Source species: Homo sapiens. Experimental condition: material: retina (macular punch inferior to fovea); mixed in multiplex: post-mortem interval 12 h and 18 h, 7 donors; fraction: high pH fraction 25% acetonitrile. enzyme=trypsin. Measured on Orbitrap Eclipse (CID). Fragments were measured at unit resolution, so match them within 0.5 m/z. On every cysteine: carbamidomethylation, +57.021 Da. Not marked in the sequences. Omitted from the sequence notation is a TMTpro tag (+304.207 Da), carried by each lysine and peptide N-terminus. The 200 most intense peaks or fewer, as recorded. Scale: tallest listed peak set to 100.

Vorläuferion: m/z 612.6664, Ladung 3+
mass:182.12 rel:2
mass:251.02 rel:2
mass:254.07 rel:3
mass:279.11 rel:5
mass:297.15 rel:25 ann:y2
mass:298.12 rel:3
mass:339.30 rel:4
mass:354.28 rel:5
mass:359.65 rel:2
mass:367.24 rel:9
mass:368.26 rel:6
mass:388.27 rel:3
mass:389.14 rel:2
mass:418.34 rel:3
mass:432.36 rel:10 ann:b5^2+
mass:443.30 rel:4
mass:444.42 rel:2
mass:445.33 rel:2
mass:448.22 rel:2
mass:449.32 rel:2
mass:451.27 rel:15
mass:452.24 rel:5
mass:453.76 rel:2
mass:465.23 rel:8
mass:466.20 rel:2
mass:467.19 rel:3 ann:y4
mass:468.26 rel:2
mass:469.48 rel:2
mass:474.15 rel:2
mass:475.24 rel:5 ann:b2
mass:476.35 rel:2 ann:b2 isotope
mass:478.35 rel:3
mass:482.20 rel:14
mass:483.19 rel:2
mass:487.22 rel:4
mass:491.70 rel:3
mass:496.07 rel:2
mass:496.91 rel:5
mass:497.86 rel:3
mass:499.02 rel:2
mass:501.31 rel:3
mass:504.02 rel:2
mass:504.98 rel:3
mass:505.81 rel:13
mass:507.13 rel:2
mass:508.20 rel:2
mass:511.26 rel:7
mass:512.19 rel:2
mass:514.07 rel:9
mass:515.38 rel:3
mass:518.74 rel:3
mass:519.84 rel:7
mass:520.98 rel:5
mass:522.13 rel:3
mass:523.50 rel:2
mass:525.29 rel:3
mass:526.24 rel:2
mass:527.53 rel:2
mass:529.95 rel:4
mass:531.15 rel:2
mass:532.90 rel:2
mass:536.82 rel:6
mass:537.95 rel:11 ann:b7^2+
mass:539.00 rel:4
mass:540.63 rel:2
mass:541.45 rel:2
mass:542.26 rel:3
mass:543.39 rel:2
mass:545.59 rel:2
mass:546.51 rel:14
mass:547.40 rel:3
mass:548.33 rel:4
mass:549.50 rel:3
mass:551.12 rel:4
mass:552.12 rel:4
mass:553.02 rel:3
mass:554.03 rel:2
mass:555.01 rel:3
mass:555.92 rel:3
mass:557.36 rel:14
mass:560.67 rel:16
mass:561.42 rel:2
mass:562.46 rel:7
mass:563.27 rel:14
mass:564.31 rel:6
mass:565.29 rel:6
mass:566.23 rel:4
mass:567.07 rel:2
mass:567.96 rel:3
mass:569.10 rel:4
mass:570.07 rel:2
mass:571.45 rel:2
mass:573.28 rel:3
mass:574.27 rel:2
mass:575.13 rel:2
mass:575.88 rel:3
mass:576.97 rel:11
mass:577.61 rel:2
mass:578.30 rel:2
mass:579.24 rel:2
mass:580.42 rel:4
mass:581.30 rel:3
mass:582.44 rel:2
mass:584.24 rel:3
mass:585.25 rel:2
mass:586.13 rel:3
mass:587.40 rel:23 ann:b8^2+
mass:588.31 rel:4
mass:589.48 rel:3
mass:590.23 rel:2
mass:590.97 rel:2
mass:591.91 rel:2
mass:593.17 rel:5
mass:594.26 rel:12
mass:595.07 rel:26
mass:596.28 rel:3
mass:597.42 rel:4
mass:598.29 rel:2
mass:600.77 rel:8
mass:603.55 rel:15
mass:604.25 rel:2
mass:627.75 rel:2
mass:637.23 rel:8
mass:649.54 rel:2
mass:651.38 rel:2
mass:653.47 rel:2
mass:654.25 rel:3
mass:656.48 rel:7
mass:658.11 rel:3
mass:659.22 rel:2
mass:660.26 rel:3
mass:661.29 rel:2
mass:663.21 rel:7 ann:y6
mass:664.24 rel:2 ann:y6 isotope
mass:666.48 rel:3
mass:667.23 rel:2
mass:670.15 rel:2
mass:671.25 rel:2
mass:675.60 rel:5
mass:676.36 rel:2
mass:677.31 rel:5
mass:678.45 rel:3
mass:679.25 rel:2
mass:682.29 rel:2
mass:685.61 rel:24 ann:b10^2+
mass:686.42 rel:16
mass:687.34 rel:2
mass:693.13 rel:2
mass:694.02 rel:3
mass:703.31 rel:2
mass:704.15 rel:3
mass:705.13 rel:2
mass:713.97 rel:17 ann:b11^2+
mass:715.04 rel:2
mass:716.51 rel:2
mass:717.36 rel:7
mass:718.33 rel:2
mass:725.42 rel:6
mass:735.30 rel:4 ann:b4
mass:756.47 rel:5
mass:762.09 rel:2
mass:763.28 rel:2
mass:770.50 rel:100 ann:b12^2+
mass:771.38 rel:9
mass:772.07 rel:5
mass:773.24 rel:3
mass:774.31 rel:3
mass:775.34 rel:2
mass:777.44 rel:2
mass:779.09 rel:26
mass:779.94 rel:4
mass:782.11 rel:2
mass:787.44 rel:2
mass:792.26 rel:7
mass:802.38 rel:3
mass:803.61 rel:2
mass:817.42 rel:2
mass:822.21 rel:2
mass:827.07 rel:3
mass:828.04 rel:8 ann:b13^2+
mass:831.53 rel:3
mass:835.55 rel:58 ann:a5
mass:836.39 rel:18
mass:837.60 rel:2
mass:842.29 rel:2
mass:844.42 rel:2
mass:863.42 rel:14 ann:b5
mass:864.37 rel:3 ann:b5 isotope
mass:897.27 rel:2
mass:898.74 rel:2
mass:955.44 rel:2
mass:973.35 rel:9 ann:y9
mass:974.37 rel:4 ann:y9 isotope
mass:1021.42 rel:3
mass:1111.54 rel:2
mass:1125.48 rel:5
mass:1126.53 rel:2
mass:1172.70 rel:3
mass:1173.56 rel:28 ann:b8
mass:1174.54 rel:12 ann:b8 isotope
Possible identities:
- IGPYQPNVPVGIDY: 90%
Mods: only the fixed ones | Source protein: Matrin-3 (MATR3, P43243) | Location: 781-794 | Species: Homo sapiens | Precursor neutral mass: 1834.977 Da